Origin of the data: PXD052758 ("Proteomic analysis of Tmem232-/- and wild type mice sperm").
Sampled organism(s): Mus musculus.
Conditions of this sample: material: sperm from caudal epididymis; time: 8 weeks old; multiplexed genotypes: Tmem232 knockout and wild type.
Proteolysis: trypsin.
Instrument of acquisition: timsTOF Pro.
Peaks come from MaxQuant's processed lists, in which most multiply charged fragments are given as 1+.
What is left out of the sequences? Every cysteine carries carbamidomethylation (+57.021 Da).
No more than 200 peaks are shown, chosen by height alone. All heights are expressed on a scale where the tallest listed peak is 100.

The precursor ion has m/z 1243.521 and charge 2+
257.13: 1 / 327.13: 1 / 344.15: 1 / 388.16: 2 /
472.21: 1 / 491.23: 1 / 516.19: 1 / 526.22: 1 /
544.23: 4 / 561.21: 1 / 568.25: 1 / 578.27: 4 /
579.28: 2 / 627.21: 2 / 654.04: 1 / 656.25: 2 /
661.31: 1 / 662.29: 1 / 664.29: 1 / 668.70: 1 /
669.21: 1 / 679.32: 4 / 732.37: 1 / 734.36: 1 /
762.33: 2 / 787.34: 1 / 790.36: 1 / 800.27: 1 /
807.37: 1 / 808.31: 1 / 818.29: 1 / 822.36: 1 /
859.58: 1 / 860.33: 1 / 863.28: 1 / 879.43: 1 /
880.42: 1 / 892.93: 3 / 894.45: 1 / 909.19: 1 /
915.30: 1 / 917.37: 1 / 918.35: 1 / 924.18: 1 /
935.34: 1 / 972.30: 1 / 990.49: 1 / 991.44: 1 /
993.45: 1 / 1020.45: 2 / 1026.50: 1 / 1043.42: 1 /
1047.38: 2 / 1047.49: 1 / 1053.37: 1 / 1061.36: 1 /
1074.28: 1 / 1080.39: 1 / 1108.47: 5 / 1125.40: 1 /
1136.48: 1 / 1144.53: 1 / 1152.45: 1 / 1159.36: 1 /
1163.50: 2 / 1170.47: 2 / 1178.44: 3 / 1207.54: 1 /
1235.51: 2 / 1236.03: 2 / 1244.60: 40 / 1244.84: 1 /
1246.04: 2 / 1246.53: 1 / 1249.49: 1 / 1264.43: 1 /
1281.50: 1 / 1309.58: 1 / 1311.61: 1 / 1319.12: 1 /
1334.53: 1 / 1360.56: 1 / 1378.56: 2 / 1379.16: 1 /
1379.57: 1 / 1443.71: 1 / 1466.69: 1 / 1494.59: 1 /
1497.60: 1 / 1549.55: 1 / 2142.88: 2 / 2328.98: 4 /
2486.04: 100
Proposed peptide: SAGQAECSCQVTVDDAQTSENTK
P(correct): 0.90
Elemental formula: C95H156N30O44S2; Calculated monoisotopic mass: 2485.0333 Da; Bonds covered: 10 of 22; From protein: Myosin light chain kinase, smooth muscle (Mylk, Q6PDN3)
Fragment matches:
491.23,y4+
578.27,y5+
679.32,y6+
807.37,y7+
993.45,y9+
1108.47,y10+
1207.54,y11+
2142.88,y19+
344.15,b4+
544.23,b6+
1178.44,b11+
1378.56,b13+
661.31,y6-H2O+
662.29,y6-NH3+
790.36,y7-NH3+
327.13,b4-NH3+
526.22,b6-H2O+
1061.36,b10-H2O+
1360.56,b13-H2O+
2486.04,prec+
1379.57,b13+ 13C